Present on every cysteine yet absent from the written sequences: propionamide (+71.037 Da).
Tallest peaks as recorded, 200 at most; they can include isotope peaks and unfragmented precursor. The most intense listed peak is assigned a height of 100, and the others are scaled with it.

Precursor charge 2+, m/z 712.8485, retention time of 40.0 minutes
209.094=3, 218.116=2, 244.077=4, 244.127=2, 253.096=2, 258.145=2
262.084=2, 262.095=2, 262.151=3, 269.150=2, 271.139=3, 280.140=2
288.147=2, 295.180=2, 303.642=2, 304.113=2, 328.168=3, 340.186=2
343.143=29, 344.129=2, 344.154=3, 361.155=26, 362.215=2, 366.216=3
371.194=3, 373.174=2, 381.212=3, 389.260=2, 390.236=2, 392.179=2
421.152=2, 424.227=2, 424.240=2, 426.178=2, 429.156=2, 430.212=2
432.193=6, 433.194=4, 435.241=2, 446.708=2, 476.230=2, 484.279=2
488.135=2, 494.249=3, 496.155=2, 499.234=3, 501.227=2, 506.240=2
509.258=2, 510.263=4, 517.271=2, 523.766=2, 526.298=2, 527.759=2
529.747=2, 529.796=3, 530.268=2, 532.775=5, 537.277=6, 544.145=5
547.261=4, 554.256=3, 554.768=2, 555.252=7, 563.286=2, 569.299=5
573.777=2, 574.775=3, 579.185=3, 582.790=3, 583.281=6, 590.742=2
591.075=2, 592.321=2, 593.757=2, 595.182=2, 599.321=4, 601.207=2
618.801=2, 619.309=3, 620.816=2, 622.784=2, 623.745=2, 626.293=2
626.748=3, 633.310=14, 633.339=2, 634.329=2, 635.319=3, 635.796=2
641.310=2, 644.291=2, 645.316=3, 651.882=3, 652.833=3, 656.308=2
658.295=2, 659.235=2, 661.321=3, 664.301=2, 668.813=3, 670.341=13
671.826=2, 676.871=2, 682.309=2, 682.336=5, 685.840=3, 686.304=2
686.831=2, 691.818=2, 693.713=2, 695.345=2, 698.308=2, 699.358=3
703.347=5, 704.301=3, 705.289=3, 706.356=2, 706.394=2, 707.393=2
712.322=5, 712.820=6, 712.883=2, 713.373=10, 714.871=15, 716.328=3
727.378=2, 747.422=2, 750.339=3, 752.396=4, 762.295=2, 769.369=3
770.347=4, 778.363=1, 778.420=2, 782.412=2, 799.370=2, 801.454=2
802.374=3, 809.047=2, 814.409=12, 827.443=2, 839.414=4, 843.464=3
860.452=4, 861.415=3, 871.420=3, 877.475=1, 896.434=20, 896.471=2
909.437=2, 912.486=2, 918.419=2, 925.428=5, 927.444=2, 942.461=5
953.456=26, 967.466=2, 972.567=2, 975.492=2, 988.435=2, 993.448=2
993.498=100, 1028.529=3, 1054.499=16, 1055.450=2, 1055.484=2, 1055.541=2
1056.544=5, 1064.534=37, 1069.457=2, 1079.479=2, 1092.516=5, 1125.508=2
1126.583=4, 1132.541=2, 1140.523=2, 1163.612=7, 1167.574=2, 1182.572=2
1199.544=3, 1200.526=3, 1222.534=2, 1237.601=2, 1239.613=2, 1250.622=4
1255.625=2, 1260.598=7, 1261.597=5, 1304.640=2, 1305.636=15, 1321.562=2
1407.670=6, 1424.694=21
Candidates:
1. CSVAPGSVVEYSR | confident
PTMs: only the fixed ones
Calculated mass: 1423.6766 Da
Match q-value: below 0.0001
Source protein: Fucose-1-phosphate guanylyltransferase (FPGT, O14772)
Protein positions: 424-436
Protein's organism: Homo sapiens
Order not fixed by the main ion series: E10-Y11, S12-R13
Annotated peaks: 244.077 (b2-18), 244.127 (int GSV), 258.145 (int SVA), 262.084 (b2), 262.151 (y2), 343.143 (b3-18), 361.155 (b3), 392.179 (int VEY), 432.193 (b4), 523.766 (y10-18^2+), 532.775 (y10^2+), 554.256 (y4), 635.319 (y5-18), 752.396 (y6), 839.414 (y7), 871.420 (b9), 896.434 (y8), 975.492 (y9-18), 993.498 (y9), 1064.534 (y10), 1163.612 (y11), 1250.622 (y12)

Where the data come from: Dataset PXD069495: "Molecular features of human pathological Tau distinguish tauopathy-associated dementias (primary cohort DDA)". The origin of the sample is Homo sapiens. The sample was digested using trypsin. Data were collected on timsTOF Pro.